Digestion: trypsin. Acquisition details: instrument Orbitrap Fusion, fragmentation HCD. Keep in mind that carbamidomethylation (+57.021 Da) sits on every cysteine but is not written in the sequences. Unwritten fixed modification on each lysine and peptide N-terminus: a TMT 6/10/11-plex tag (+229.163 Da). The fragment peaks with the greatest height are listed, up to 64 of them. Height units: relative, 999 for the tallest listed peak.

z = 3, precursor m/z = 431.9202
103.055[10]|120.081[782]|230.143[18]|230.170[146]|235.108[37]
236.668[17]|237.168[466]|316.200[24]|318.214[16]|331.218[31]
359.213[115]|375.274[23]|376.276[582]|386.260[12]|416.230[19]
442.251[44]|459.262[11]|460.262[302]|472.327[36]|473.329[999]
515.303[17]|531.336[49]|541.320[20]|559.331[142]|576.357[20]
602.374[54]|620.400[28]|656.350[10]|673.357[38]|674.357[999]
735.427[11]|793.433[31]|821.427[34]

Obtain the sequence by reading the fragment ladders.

The 3+ precursor ion, m/z 431.9202, has neutral mass 1292.739 Da.

In the y series, reading runs from the C-terminus and begins at water plus a proton (19.018):
y1 376.276: +357.258 = K(+229.16)
y2 473.329: +97.053 = P
y3 620.400: +147.071 = F
y4 735.427: +115.027 = D
MH+ - last y ion: 558.32 = an unread stretch

Beginning at a proton (1.007), read the b ions from the N-terminus:
b1 359.213: +358.206 = E with the terminal +229.16
b2 460.262: +101.049 = T
b3 559.331: +99.069 = V
b4 674.357: +115.026 = D
b5 821.427: +147.070 = F
Step from the final b ion to the whole peptide (MH+ - H2O): 454.31 = a gap that may be K(+229.16) + P (this step gives no order)

Record: peptide ETVDFPK, matched; mass 1292.738 Da, calculated.

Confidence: very strong
Fragment matches: immonium F = 120.08, whole tag = 230.17, y2²⁺ = 237.17, a1 = 331.22, b1 = 359.21, y1 = 376.28, b2-H2O = 442.25, b2 = 460.26, y2 = 473.33, a3 = 531.34, b3-H2O = 541.32, b3 = 559.33, y3 = 620.40, b4-H2O = 656.35, b4 = 674.36, y4 = 735.43, a5 = 793.43, b5 = 821.43